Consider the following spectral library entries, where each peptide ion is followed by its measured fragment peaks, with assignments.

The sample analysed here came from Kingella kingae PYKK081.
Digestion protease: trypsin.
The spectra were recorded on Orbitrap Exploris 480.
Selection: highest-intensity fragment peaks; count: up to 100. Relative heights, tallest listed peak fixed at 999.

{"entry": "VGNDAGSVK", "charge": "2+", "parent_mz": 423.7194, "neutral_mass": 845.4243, "mz_array": [129.102, 130.086, 147.113, 157.097, 157.112, 172.072, 202.083, 226.119, 228.310, 228.341, 230.078, 246.182, 271.141, 287.098, 297.159, 301.115, 307.645, 313.116, 328.648, 333.215, 341.105, 341.150, 358.138, 372.226, 382.131, 386.170, 390.235, 410.132, 412.184, 427.157, 445.172, 461.273, 467.151, 469.205, 484.177, 485.166, 502.190, 509.202, 526.226, 538.227, 558.288, 566.222, 576.299, 583.249, 584.237, 601.265, 656.296, 673.319, 690.342, 690.487, 701.306, 712.330, 729.353, 730.338, 747.363, 758.332], "intensity_array": [148, 39, 84, 175, 11, 25, 10, 11, 18, 43, 30, 57, 19, 33, 13, 22, 10, 37, 12, 66, 15, 11, 15, 21, 16, 11, 146, 18, 24, 22, 11, 231, 39, 14, 14, 19, 20, 22, 14, 14, 17, 47, 146, 24, 16, 12, 11, 36, 262, 12, 10, 13, 42, 160, 999, 12], "assignment": ["a2", "y1-NH3", "y1", "b2", "", "GN internal", "ND-CO internal", "", "", "", "ND internal", "y2", "b3", "GND internal", "", "NDA internal", "", "", "", "y3", "", "", "GNDA internal", "y4-H2O", "", "b4", "y4", "", "", "", "", "y5", "", "", "", "", "", "", "", "", "y6-H2O", "", "y6", "b7-H2O", "b7-NH3", "", "", "y7-NH3", "y7", "", "", "", "y8-H2O", "y8-NH3", "y8", ""]}
Estimated confidence: 99%